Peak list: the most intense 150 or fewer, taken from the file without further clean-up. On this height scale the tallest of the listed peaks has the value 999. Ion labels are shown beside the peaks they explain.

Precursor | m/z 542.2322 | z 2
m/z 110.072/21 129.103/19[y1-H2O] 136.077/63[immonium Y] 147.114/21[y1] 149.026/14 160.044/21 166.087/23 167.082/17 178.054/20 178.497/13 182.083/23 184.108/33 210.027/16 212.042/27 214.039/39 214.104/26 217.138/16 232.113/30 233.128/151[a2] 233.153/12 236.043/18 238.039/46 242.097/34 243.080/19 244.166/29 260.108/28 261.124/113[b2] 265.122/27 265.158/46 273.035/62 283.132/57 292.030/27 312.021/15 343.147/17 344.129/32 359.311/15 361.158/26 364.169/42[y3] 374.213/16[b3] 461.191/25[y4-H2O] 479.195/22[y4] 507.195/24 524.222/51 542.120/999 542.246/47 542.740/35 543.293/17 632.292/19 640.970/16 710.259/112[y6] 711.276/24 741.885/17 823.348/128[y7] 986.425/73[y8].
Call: PYIC(cam)ADC(cam)GK
Reliability: confident, 99%
PTMs: carbamidomethylation on C4 and carbamidomethylation on C7; Backbone bonds with an ion: 6 of 8; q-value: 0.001; Protein: Zinc finger protein 629 (ZNF629, Q9UEG4)

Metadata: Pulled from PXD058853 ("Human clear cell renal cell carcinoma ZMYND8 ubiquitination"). The origin of the sample is Homo sapiens. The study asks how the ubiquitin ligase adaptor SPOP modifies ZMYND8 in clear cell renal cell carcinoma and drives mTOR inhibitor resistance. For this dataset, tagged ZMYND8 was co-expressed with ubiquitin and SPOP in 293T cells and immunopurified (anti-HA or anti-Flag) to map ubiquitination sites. The sample: strain: HEK293T; material: cell lysate immunoprecipitate; genotype: overexpression of tagged ZMYND8, ubiquitin and SPOP. Protein cleavage by trypsin. MS/MS acquired on LTQ Orbitrap Elite. These are deconvoluted peaks, so an ion of higher charge, the precursor included, can appear at its 1+ m/z.